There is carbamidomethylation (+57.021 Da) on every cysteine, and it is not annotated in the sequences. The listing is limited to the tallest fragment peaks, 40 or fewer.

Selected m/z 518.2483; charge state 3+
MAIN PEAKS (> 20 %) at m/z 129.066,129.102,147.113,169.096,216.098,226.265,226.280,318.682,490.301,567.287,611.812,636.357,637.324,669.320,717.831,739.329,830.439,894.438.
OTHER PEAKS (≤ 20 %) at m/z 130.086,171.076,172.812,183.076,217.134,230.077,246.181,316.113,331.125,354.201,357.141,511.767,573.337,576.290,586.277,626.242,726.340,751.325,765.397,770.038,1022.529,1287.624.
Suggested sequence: TNDAEKEQM[+15.9949]PFVK
Confidence in the match: 0.99
Molecular formula: C66H105N17O24S
Precursor error: -0.5 ppm
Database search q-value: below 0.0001
Protein: Rubisco LSMT substrate-binding domain-containing protein (CHLRE_09g388500v5, A0A2K3DDP1)
Peak labels: 147.113 y1+; 246.181 y2+; 490.301 y4+; 765.397 y6+; 894.438 y7+; 1022.529 y8+; 511.767 y8++; 576.290 y9++; 611.812 y10++; 669.320 y11++; 726.340 y12++; 216.098 b2+; 331.125 b3+; 129.102 y1-H2O+; 130.086 y1-NH3+; 573.337 y5-CH4SO+; 830.439 y7-CH4SO+; 567.287 y9-H2O++; 637.324 y11-CH4SO++; 717.831 y12-NH3++; 316.113 int. DAE

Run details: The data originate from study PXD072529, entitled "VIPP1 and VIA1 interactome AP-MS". Organisms in this study: Synechocystis sp. PCC 6803 and Chlamydomonas reinhardtii. Sample conditions: extract: co-immunoprecipitation eluate, in-gel trypsin digest. Enzyme: trypsin. These are HCD spectra.